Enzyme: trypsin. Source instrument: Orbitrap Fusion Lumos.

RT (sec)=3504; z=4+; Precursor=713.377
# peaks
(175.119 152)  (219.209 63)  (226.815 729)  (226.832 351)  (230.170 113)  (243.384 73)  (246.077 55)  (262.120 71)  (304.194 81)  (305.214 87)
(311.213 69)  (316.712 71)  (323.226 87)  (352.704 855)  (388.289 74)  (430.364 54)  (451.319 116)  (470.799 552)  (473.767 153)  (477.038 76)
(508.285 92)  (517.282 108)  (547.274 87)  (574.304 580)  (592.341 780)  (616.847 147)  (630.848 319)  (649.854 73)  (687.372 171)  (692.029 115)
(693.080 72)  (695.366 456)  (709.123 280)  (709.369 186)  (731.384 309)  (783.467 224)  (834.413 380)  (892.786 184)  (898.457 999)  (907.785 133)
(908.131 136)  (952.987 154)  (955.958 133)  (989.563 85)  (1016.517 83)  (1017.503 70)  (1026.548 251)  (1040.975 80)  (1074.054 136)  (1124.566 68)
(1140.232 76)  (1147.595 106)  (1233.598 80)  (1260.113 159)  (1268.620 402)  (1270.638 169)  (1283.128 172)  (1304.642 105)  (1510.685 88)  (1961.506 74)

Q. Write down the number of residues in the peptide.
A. Its length is 19 residues.

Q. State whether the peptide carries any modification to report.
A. Yes. Reportable: a TMTpro tag on the N-terminus, deamidation on Q9 and a TMTpro tag on K15.

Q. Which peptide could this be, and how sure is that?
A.
* [+304.2071]-RQDIESNLQ[+0.9840]YDAGDK[+304.2071]GIYR: 99%

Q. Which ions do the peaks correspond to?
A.
y1 +R 175.119
y4 +GIY 508.285
y5 2+ +K[+304.2071] 470.799
y8 2+ +AGD 592.341
y9 2+ +D 649.854
y10 2+ +Y 731.384
y14 2+ 952.987
y15 2+ +E 1017.503
y16 2+ +I 1074.054
b3 2+ +[+304.2071]-RQD 352.704
b5 2+ +IE 473.767
b6 2+ +S 517.282
b7 +N 1147.595
b7 2+ 574.304
b8 2+ +L 630.848
b9 2+ +Q[+0.9840] 695.366
b11 2+ +YD 834.413
b14 2+ +AGD 955.958
b18 3+ 892.786
b3-NH3 687.372
p-NH3 4+ 709.123
whole tag 305.214
p-NH3 4+ isotope 709.369

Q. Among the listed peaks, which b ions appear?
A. b3, b5, b6, b7, b8, b9, b11, b14 and b18.

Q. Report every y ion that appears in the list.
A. y1, y4, y5, y8, y9, y10, y14, y15 and y16.

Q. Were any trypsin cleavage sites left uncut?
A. 2; cleavage was missed after R1 and K15.

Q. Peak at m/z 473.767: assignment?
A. m/z 473.767 is labelled b5 2+, which refers to the first 5 residues (RQDIE), charge 2+.